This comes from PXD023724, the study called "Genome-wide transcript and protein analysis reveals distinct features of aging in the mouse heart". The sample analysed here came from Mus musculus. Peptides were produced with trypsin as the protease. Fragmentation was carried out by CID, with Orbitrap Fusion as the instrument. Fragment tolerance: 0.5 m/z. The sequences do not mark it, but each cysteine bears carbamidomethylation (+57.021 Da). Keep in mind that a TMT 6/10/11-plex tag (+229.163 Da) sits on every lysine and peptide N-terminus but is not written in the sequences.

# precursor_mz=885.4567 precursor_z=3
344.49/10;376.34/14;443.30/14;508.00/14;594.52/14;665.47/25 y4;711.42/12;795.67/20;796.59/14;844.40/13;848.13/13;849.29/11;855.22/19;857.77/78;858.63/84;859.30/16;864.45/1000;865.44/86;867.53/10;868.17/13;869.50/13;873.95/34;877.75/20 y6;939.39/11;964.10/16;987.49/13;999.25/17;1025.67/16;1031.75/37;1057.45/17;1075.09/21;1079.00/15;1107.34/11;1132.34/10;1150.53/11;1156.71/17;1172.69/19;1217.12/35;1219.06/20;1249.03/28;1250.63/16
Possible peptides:
  NVVSQFVSSM(ox)SASADVLAMSK plus a sodium ion in place of a proton (+21.982 Da), site not determined (0.40)
Measured neutral mass: 2653.348 Da